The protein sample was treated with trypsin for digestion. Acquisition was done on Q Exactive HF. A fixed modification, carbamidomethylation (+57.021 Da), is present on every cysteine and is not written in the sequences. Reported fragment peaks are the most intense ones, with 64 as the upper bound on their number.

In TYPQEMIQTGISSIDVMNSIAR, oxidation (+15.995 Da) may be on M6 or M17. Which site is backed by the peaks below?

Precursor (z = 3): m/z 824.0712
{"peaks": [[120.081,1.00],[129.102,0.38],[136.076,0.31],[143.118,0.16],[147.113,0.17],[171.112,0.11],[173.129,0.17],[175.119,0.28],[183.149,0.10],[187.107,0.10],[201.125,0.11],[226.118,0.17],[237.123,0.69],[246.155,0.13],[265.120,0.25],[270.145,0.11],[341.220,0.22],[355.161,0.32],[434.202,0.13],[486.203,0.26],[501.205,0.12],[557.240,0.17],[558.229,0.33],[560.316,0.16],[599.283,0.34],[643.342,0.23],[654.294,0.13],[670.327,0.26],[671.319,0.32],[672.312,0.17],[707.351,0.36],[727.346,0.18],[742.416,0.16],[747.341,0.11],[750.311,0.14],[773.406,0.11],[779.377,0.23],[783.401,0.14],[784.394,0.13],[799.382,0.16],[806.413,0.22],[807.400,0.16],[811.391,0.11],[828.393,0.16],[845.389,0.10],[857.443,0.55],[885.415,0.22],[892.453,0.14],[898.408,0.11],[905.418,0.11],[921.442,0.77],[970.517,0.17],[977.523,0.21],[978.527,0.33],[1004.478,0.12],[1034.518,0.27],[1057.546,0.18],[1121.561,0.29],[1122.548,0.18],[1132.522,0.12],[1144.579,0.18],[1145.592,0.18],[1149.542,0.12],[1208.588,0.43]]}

The modified site is M17, giving TYPQEMIQTGISSIDVM(+15.99)NSIAR. Take y6 at 707.351, y8 at 921.442 and y11 at 1208.588: this evidence fits M17 and not M6.

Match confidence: firm
Explained peaks: [(136.076, "immonium Y"), (175.119, "y1"), (237.123, "a2"), (246.155, "y2"), (265.120, "b2"), (355.161, "internal PQE"), (486.203, "internal PQEM"), (560.316, "y5"), (599.283, "internal PQEMI"), (707.351, "y6"), (727.346, "internal PQEMIQ"), (742.416, "y7-CH4SO"), (750.311, "b6"), (806.413, "y7"), (845.389, "b7-H2O"), (857.443, "y8-CH4SO"), (921.442, "y8"), (1034.518, "y9"), (1121.561, "y10"), (1149.542, "b10"), (1208.588, "y11")]